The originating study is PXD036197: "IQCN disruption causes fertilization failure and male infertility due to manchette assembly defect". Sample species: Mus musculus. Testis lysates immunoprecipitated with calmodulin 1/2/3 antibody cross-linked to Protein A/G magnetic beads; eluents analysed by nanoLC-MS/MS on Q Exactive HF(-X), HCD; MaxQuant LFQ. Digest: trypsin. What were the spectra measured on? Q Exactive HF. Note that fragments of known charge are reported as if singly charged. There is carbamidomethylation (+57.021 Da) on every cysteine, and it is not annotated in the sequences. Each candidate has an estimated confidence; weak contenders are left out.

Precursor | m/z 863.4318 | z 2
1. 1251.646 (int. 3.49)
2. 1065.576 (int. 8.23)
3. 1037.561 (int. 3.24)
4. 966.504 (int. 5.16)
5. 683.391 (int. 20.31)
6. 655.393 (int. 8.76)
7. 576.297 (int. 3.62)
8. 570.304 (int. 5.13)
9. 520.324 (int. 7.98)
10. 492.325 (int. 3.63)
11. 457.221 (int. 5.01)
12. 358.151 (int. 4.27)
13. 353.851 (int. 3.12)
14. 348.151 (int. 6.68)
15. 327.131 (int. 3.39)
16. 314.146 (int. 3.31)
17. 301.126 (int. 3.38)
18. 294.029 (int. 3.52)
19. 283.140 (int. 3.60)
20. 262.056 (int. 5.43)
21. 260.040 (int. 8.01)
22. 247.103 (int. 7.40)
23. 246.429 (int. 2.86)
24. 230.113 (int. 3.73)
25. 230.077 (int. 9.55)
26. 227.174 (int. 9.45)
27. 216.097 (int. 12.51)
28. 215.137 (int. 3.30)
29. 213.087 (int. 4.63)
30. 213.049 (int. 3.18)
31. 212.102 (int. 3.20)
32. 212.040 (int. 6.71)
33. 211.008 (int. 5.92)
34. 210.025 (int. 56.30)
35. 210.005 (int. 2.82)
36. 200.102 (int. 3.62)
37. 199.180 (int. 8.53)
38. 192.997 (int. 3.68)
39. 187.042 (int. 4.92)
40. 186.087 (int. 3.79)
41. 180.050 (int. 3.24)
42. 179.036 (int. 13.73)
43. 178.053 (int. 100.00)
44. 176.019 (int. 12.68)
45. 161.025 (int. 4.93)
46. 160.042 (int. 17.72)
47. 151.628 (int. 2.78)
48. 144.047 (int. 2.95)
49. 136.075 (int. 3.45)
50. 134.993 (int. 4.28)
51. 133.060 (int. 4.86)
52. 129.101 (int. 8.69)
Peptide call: LLVGHYPEGVNAQTNN
Posterior probability: 0.99
Runners-up: none close
Elemental formula: C75H116N22O25
Error: +0.5 ppm
Explained intensity: 26%
Bonds covered: 8 of 15
From protein: Espin (Espn, Q9ET47)
Location: 156-171
Specificity: one end was not made by the enzyme
Order not shown by the fragments: V3-H5, P7-G9, N11-Q13
Explained peaks: y1 133.06; imm. Y 136.08; a2 199.18; b2 227.17; y2-NH3 230.08; y2 247.10; int. NAQ 314.15; y3 348.15; int. GHY 358.15; int. VGHY 457.22; a5 492.33; b5 520.32; a6 655.39; b6 683.39; b9 966.50; b10 1065.58